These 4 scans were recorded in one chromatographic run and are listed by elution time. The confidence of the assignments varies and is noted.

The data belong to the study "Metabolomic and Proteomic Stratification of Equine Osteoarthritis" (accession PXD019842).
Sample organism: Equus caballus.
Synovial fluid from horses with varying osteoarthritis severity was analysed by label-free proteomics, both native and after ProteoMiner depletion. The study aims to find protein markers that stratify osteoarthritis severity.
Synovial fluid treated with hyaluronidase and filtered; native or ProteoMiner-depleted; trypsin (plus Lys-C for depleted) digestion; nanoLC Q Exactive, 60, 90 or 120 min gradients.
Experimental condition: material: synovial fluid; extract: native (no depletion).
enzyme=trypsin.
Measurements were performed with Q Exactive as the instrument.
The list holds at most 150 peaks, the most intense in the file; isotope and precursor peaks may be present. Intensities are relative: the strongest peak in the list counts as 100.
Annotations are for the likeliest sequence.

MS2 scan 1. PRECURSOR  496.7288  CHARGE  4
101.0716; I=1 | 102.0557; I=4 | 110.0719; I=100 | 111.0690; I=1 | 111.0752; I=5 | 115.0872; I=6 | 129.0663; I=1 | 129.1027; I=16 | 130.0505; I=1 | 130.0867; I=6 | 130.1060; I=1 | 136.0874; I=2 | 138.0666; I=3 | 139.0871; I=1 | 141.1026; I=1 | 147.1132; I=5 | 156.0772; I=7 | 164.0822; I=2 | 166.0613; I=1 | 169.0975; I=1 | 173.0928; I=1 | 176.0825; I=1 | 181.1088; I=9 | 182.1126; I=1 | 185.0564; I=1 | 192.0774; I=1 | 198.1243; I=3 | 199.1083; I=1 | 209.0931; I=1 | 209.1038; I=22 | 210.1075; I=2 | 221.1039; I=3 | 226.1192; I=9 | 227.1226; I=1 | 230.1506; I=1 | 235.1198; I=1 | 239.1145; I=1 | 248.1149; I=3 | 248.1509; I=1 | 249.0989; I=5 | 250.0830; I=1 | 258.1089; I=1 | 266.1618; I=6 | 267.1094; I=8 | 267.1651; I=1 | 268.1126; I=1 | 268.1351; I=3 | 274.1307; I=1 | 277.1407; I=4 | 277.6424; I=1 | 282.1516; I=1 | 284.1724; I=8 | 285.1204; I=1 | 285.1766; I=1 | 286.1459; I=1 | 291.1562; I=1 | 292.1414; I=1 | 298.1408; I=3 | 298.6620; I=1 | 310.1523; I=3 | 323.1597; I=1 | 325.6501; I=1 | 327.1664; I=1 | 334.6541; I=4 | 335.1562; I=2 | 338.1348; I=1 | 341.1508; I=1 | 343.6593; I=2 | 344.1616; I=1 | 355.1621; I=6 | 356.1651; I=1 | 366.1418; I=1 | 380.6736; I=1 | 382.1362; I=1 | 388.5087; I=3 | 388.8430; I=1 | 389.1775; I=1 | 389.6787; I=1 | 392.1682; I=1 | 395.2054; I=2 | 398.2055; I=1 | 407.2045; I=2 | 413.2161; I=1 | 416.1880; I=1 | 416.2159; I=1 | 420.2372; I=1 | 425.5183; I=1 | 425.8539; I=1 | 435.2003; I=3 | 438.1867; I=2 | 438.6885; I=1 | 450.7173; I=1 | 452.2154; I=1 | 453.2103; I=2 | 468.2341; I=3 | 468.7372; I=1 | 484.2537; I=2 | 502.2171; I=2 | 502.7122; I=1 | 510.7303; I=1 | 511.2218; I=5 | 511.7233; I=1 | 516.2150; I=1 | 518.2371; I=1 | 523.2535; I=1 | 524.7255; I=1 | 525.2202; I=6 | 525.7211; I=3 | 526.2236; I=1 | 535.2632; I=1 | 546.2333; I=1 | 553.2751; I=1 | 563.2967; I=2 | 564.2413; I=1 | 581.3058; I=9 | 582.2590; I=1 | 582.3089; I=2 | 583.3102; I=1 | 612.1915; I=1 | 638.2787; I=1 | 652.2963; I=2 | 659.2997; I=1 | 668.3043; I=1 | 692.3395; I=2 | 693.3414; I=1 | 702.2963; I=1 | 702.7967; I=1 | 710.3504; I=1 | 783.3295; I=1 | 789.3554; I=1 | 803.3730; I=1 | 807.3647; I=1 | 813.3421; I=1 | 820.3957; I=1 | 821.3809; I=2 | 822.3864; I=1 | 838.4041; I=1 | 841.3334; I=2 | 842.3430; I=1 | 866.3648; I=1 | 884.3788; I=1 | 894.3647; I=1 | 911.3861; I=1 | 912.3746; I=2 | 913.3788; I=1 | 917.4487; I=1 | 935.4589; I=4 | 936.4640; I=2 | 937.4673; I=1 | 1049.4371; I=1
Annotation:
- 147.1132: y1 +K
- 284.1724: y2 +H
- 413.2161: y3 +E
- 484.2537: y4 +A
- 581.3058: y5 +P
- 291.1562: y5 2+
- 710.3504: y6 +E
- 838.4041: y7 +Q
- 935.4589: y8 +P
- 468.2341: y8 2+
- 516.2150: y13 3+
- 209.1038: b2 +HA
- 310.1523: b3 +T
- 553.2751: b5 +KD
- 277.1407: b5 2+
- 668.3043: b6 +D
- 334.6541: b6 2+
- 783.3295: b7 +N[Deamidated]
- 392.1682: b7 2+
- 912.3746: b8 +E
- 1049.4371: b9 +H
- 525.2202: b9 2+
- 425.5183: b11 3+ +PQ
- 702.2963: b12 2+ +E
- 129.1027: y1-H2O
- 130.0867: y1-NH3
- 266.1618: y2-H2O
- 395.2054: y3-H2O
- 563.2967: y5-H2O
- 692.3395: y6-H2O
- 820.3957: y7-H2O
- 821.3809: y7-NH3
- 917.4487: y8-H2O
- 292.1414: b3-H2O
- 420.2372: b4-H2O
- 535.2632: b5-H2O
- 268.1351: b5-H2O 2+
- 325.6501: b6-H2O 2+
- 894.3647: b8-H2O
- 181.1088: a2
- 884.3788: a8
- 141.1026: int(PA-CO)
- 169.0975: int(PA)
- 173.0928: int(AT)
- 198.1243: int(PQ-CO)
- 226.1192: int(PQ)
- 230.1506: int(TK)
- 235.1198: int(HP)
- 239.1145: int(EH-CO)
- 249.0989: int(EH-H2O)
- 258.1089: int(QE)
- 267.1094: int(EH)
- 298.1408: int(EPA)
- 355.1621: int(PQE)
- 382.1362: int(N[Deamidated]EH)
- 416.2159: int(ATKD)
- 435.2003: int(PAEH)
- 452.2154: int(PQEP)
- 523.2535: int(PQEPA)
- 652.2963: int(PQEPAE)
- 101.0716: Q immonium
- 102.0557: E immonium
- 110.0719: H immonium
- 111.0752: H immonium isotope
- 130.1060: y1-H2O isotope
- 182.1126: a2 isotope
- 210.1075: b2 isotope
- 227.1226: int(PQ) isotope
- 267.1651: y2-H2O isotope
- 268.1126: int(EH) isotope
- 277.6424: b5 2+ isotope
- 285.1766: y2 isotope
- 335.1562: b6 2+ isotope
- 356.1651: int(PQE) isotope
- 425.8539: b11 3+ isotope
- 468.7372: y8 2+ isotope
- 525.7211: b9 2+ isotope
- 526.2236: b9 2+ 2nd isotope
- 582.3089: y5 isotope
- 583.3102: y5 2nd isotope
- 693.3414: y6-H2O isotope
- 702.7967: b12 2+ isotope
- 822.3864: y7-NH3 isotope
- 913.3788: b8 isotope
- 936.4640: y8 isotope
- 937.4673: y8 2nd isotope
Best candidate: HATKDDN[Deamidated]EHPQEPAEHK
Match confidence: 99%

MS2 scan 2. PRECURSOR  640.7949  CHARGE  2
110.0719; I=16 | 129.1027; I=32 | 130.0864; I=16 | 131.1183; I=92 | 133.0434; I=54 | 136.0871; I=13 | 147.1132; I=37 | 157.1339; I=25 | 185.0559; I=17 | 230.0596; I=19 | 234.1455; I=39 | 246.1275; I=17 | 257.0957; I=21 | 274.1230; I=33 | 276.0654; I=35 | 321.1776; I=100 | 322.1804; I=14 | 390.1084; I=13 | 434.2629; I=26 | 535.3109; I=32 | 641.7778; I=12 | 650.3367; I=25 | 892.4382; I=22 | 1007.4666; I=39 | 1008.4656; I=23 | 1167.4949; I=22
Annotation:
- 147.1132: y1 +K
- 234.1455: y2 +S
- 321.1776: y3 +S
- 434.2629: y4 +I
- 535.3109: y5 +T
- 650.3367: y6 +D
- 892.4382: y8 +NQ
- 1007.4666: y9 +D
- 1167.4949: y10 +C[Carbamidomethyl]
- 274.1230: b2 +IC[Carbamidomethyl]
- 129.1027: y1-H2O
- 130.0864: y1-NH3
- 246.1275: a2
- 276.0654: int(C[Carbamidomethyl]D)
- 390.1084: int(C[Carbamidomethyl]DN)
- 133.0434: C(cam) immonium
- 322.1804: y3 isotope
- 1008.4656: y9 isotope
Best candidate: IC[Carbamidomethyl]DNQDTISSK
Match confidence: 99%

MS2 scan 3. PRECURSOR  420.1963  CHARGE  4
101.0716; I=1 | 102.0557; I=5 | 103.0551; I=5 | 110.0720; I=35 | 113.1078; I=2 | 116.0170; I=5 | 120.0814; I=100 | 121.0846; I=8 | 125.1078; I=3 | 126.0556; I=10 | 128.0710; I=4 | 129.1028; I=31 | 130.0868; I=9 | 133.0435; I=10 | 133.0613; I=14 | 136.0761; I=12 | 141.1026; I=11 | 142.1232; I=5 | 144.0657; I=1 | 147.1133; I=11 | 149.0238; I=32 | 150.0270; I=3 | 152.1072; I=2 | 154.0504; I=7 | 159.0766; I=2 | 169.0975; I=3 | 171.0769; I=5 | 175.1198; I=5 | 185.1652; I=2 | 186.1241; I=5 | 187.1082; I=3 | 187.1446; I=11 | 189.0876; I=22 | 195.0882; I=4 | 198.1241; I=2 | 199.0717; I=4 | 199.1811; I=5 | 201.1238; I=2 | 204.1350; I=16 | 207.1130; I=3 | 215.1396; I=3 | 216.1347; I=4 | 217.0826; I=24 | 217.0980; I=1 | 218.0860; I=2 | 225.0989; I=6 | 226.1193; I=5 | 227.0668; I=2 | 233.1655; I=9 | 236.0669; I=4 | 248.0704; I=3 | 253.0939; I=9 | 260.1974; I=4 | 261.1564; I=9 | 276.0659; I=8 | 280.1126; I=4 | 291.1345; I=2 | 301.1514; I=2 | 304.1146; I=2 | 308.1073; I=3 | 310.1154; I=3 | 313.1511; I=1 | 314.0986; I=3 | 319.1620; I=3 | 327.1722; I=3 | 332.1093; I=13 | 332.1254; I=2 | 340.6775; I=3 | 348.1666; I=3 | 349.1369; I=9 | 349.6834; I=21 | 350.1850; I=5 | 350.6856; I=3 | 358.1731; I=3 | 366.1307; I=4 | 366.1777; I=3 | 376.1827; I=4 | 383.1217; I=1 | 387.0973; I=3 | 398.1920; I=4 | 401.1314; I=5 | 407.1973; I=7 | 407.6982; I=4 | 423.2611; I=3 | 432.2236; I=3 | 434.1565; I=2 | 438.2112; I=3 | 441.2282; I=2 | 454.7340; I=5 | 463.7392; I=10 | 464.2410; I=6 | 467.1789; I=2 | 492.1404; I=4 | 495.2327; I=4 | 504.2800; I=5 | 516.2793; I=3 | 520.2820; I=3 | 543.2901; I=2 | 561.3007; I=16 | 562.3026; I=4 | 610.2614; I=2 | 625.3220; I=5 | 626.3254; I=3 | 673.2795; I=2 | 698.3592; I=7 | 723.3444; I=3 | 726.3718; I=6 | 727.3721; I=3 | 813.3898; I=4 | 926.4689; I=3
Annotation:
- 147.1133: y1 +K
- 204.1350: y2 +G
- 319.1620: y3 +D
- 504.2800: y4 +K[Carbamidomethyl]
- 561.3007: y5 +G
- 698.3592: y6 +H
- 349.6834: y6 2+
- 813.3898: y7 +D
- 407.1973: y7 2+
- 926.4689: y8 +L
- 463.7392: y8 2+
- 520.2820: y9 2+ +I
- 366.1777: y12 4+ +DC[Carbamidomethyl]F
- 217.0826: b2 +SE
- 332.1093: b3 +D
- 492.1404: b4 +C[Carbamidomethyl]
- 129.1028: y1-H2O
- 130.0868: y1-NH3
- 186.1241: y2-H2O
- 187.1082: y2-NH3
- 301.1514: y3-H2O
- 543.2901: y5-H2O
- 340.6775: y6-H2O 2+
- 398.1920: y7-H2O 2+
- 454.7340: y8-H2O 2+
- 199.0717: b2-H2O
- 314.0986: b3-H2O
- 189.0876: a2
- 304.1146: a3
- 195.0882: int(HG)
- 225.0989: int(DH-CO)
- 248.0704: int(DC[Carbamidomethyl]-CO)
- 253.0939: int(DH)
- 276.0659: int(DC[Carbamidomethyl])
- 280.1126: int(C[Carbamidomethyl]F-CO)
- 308.1073: int(C[Carbamidomethyl]F)
- 310.1154: int(DHG)
- 358.1731: int(GK[Carbamidomethyl]D)
- 495.2327: int(DHGK[Carbamidomethyl])
- 102.0557: E immonium
- 110.0720: H immonium
- 120.0814: F immonium
- 133.0435: C(cam) immonium
- 121.0846: F immonium isotope
- 218.0860: b2 isotope
- 350.1850: y6 2+ isotope
- 350.6856: y6 2+ 2nd isotope
- 407.6982: y7 2+ isotope
- 464.2410: y8 2+ isotope
- 562.3026: y5 isotope
Best candidate: SEDC[Carbamidomethyl]FILDHGK[Carbamidomethyl]DGK
Match confidence: 50%
Lower-ranked matches: SEDC[Carbamidomethyl]FILDHGKD[Carbamidomethyl]GK (prob. 25%)
Too few site-determining ions to place the modification firmly.

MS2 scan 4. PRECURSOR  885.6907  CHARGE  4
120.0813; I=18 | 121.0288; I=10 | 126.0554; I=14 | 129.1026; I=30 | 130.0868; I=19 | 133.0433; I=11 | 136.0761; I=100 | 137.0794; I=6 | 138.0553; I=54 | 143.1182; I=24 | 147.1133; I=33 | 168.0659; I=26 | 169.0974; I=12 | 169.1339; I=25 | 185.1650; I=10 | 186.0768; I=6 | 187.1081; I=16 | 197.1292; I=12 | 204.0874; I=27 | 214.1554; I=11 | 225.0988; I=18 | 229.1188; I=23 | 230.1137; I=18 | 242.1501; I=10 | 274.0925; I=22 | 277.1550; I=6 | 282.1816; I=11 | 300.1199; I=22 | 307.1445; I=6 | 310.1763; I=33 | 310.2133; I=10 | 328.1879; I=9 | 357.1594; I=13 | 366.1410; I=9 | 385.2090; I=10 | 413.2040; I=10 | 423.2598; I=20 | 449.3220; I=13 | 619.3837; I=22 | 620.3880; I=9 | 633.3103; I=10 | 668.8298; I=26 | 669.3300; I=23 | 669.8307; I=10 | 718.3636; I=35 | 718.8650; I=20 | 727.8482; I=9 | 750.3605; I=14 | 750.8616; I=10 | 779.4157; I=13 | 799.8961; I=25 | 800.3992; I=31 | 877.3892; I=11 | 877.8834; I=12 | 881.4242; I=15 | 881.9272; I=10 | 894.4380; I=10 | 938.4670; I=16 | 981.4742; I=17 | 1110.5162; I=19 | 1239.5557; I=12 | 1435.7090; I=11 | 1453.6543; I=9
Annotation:
- 147.1133: y1 +K
- 310.1763: y2 +Y
- 423.2598: y3 +L
- 619.3837: y5 +PV
- 779.4157: y6 +C[Carbamidomethyl]
- 894.4380: y7 +D
- 981.4742: y8 +S
- 1110.5162: y9 +E
- 1239.5557: y10 +E
- 1453.6543: y12 +DV
- 242.1501: b2 +[Carbamidomethyl]-IA
- 633.3103: b12 2+
- 668.8298: b13 2+ +A
- 1435.7090: b14 +V
- 718.3636: b14 2+
- 799.8961: b15 2+ +Y
- 881.4242: b16 2+ +Y
- 129.1026: y1-H2O
- 130.0868: y1-NH3
- 143.1182: a1
- 214.1554: a2
- 169.1339: int(PV-CO)
- 197.1292: int(PV)
- 229.1188: int(LD)
- 230.1137: int(SAA)
- 277.1550: int(YL)
- 310.2133: int(PVL)
- 328.1879: int(VLD)
- 357.1594: int(C[Carbamidomethyl]PV)
- 133.0433: C(cam) immonium
- 136.0761: Y immonium
- 137.0794: Y immonium isotope
- 620.3880: y5 isotope
- 669.3300: b13 2+ isotope
- 669.8307: b13 2+ 2nd isotope
- 718.8650: b14 2+ isotope
- 800.3992: b15 2+ isotope
- 881.9272: b16 2+ isotope
Best candidate: [Carbamidomethyl]-IADAHVDKAESAAVYYLVLDVEESDC[Carbamidomethyl]PVLYK
Match confidence: 50%
Lower-ranked matches: IADAH[Carbamidomethyl]VDKAESAAVYYLVLDVEESDC[Carbamidomethyl]PVLYK (prob. 5%)
Too few site-determining ions to place the modification firmly.